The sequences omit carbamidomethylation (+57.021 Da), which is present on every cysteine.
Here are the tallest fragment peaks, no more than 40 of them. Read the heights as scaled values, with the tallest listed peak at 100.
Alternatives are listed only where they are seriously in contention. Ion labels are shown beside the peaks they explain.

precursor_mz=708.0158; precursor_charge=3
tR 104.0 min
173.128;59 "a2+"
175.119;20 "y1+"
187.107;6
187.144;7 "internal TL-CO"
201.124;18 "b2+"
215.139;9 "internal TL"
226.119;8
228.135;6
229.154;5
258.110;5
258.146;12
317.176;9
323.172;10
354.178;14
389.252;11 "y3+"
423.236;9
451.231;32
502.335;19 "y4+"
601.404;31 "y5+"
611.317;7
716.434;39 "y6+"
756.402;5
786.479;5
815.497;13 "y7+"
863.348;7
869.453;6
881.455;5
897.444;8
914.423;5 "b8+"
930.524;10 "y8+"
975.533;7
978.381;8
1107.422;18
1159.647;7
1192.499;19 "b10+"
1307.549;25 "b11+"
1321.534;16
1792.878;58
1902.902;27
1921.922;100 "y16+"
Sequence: SLEGYQTLYDDVDVITIR and a sodium ion in place of a proton (+21.982 Da), position not fixed by the fragments
Assignment confidence: good, 90%

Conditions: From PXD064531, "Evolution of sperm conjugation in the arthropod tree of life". The sample: organism: Cuerna striata; material: spermatostyles (pooled from several males); extract: SDS-PAGE gel slice, in-gel tryptic digest; fraction: gel slice 2. Digestion: trypsin. The measurements were made on Orbitrap Fusion Lumos.